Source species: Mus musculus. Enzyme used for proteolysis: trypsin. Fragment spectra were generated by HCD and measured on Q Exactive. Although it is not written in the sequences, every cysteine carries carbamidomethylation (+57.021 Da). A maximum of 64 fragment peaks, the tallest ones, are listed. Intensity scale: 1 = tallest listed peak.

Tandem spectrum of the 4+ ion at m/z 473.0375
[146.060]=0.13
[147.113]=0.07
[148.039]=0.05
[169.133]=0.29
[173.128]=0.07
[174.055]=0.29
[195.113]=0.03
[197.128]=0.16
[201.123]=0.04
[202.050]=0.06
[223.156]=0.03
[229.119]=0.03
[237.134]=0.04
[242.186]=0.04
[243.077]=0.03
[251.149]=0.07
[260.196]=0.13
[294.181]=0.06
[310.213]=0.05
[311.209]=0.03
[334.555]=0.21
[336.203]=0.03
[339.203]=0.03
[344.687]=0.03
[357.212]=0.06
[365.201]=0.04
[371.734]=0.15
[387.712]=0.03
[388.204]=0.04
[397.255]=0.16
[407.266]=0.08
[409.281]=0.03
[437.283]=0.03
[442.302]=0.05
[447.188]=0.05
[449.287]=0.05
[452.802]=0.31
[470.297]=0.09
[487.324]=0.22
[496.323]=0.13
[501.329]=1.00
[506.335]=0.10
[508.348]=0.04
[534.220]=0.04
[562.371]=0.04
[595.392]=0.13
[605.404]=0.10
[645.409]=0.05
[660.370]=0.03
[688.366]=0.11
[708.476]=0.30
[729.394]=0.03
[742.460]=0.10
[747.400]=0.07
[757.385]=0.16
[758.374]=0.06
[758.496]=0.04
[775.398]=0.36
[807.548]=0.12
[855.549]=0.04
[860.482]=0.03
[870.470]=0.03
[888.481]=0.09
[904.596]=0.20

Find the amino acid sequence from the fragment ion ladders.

For the precursor at m/z 473.0375 in charge state 4+, the neutral mass is 1888.121 Da.

In the y series, reading runs from the C-terminus and begins at water plus a proton (19.018):
y1 147.113: +128.095 = K
y2 260.196: +113.083 = L/I
y3 397.255: +137.059 = H
y4 496.323: +99.068 = V
y5 595.392: +99.069 = V
y6 708.476: +113.084 = L/I
y7 807.548: +99.072 = V
y8 904.596: +97.048 = P
Gap from the last y ion to MH+: 984.53 = an unread stretch

Here is the b series, read from the N-terminus and starting from a proton (1.007):
b2 242.186: +241.179 = a gap that may be K + L/I (this step gives no order)
b3 357.212: +115.026 = D
b4 470.297: +113.085 = L/I
b 688.366: +218.069 = a gap that may be A + M(+15.99), or M + S (this step gives no order)
b 775.398: +87.032 = S
b 888.481: +113.083 = L/I

Across the two ladders, b 888.481 to the complement of y 904.596: 97.06 = P

So far the sequence reads (241.179 Da)DL(218.069 Da)SLPPVLVVHLK, with masses in place of the unread parts. L stands for leucine or isoleucine, which have the same mass.

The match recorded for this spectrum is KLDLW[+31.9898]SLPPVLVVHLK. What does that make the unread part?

- KL: calculated 241.179, observed 241.179
- W[+31.9898]: calculated 218.069, observed 218.069
Calculated mass 1888.119 Da; observed 1888.121 Da.

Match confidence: fairly high, 90%
Assignments:
  147.113 y(1)
  169.133 int(PV-CO)
  173.128 int(SL-CO)
  195.113 int(PP)
  197.128 int(PV)
  201.123 int(SL)
  223.156 int(HL-CO)
  229.119 int(LD)
  237.134 int(VH)
  242.186 b(2)
  251.149 int(HL)
  260.196 y(2)
  294.181 int(PPV)
  310.213 int(PVL)
  334.555 y(9)^3+
  336.203 int(VVH)
  339.203 b(3)-H2O
  344.687 b(5)^2+
  357.212 b(3)
  388.204 b(6)^2+
  397.255 y(3)
  407.266 int(LPPV)
  409.281 int(PVLV)
  442.302 a(4)
  447.188 int(DLW[+31.9898])
  449.287 int(LVVH)
  452.802 y(8)^2+
  470.297 b(4)
  496.323 y(4)
  501.329 y(9)^2+
  506.335 int(PPVLV)
  508.348 int(PVLVV)
  534.220 int(DLW[+31.9898]S)
  595.392 y(5)
  605.404 int(PPVLVV)
  645.409 int(PVLVVH)
  660.370 a(5)
  688.366 b(5)
  708.476 y(6)
  747.400 a(6)
  757.385 b(6)-H2O
  758.374 b(6)-NH3
  775.398 b(6)
  807.548 y(7)
  860.482 a(7)
  870.470 b(7)-H2O
  888.481 b(7)
  904.596 y(8)